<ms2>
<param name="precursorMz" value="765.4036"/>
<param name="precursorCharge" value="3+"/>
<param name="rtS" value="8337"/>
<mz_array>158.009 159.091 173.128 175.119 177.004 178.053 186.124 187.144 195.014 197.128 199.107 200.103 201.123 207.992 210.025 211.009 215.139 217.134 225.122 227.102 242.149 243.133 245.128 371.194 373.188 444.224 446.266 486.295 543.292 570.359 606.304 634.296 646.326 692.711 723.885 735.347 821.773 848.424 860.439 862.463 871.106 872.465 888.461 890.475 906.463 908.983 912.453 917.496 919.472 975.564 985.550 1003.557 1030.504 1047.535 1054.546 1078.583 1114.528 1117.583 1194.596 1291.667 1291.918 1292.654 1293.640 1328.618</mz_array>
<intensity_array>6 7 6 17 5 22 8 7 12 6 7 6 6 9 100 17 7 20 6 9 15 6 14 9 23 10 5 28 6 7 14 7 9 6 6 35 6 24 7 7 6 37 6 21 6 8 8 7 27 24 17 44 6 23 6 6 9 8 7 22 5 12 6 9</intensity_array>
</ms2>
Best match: ALRSDFLSLPFQAIEC[+57.0215]SLAR
Confidence in the match: confident, 99%
Also possible: -
Molecular formula: C102H164N28O30S
Monoisotopic mass: 2293.1889 Da
Error: +0.0 ppm
Explained intensity: 44%
Bond coverage: 11 of 19
Neutral mass: 2293.189 Da
Identified fragments: y1 175.12; y4 446.27; y5 606.30; y6 735.35; y7 848.42; y8 919.47; y9 1047.54; y10 1194.60; y11 1291.67; y11++ 646.33; b5 543.29; b8 890.48; b9 1003.56; b13++ 723.89; y9-NH3 1030.50; b8-H2O 872.47; b9-H2O 985.55; a9 975.56; int. PFQ 373.19; int. PFQA 444.22

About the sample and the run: Species in the dataset: Homo sapiens and Mus musculus. Digestion: trypsin. The peptides were measured on Q Exactive.